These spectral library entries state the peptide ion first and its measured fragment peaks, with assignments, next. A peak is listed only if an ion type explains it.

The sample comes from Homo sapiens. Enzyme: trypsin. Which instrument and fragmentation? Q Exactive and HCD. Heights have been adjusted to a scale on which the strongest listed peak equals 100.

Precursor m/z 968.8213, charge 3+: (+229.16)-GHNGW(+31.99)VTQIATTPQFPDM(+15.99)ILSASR
101.071 30 Q immonium
110.071 10 H immonium
120.081 6 F immonium
175.118 15 y1
185.092 18 int(PD-CO)
198.123 9 int(PQ-CO)
213.086 6 int(PD)
226.118 54 int(PQ)
230.113 18 int(TQ)
230.169 16 intact tag
245.123 6 y2-NH3
262.151 7 y2
298.160 13 b4²⁺
333.186 7 y3
360.121 8 int(PDM(+15.99))
373.186 15 int(PQF)
398.681 7 b5-NH3²⁺
407.195 100 b5²⁺
420.218 17 y4
424.250 19 b2
456.729 56 b6²⁺
498.247 94 b7-H2O²⁺
507.253 33 b7²⁺
533.303 15 y5
538.293 13 b3
562.276 51 b8-H2O²⁺
571.282 66 b8²⁺
595.313 11 b4
627.823 11 b9²⁺
646.386 8 y6
729.423 43 y7-CH4SO
785.387 12 a5
793.421 7 y7
813.382 38 b5
884.456 15 a6
912.449 23 b6
941.502 59 y9-CH4SO
995.488 19 b7-H2O
1005.500 20 y9
1013.498 22 b7
1088.570 24 y10-CH4SO
1141.555 26 b8
1152.571 7 y10
1254.637 10 b9
1313.682 77 y12-CH4SO
1325.684 9 b10
1377.681 15 y12
1414.724 9 y13-CH4SO
1515.775 14 y14-CH4SO
1586.819 8 y15-CH4SO
Probability: 90%

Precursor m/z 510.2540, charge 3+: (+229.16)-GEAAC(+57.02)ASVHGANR
102.055 5 E immonium
110.071 100 H immonium
112.087 4 R-NH3 immonium
133.042 40 C(cam) immonium
158.091 4 y1-NH3
175.118 23 y1
187.107 3 int(SV)
195.087 11 int(HG)
230.169 45 intact tag
266.123 4 int(HGA)
272.133 5 y2-NH3
277.642 39 y5²⁺
360.197 4 y3
400.190 4 y4-NH3
416.232 25 b2
417.218 58 y4
459.274 10 a3
487.270 45 b3
530.310 12 a4
537.251 15 y5-NH3
554.277 58 y5
558.306 55 b4
653.342 14 y6
690.338 12 a5
718.336 30 b5
740.375 16 y7
761.373 4 a6
789.372 18 b6
811.410 9 y8
848.410 4 a7
858.392 15 b7-H2O
876.404 23 b7
971.443 5 y9
Probability: 99%

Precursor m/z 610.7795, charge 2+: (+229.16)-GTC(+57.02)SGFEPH
102.055 11 E immonium
110.071 38 H immonium
120.081 36 F immonium
138.066 2 y1-H2O
156.076 100 y1
177.102 2 int(GF-CO)
205.096 2 int(GF)
230.169 12 intact tag
235.118 65 y2-H2O
253.129 54 y2
277.117 2 int(FE)
287.191 3 b1
360.243 2 a2
364.160 6 y3-H2O
388.239 6 b2
520.275 5 a3
548.269 8 b3
607.307 5 a4
635.301 10 b4
664.326 7 a5
674.313 3 b5-H2O
692.322 52 b5
811.395 45 a6
839.390 30 b6
940.437 23 a7
950.424 2 b7-H2O
968.432 27 b7
Probability: 99%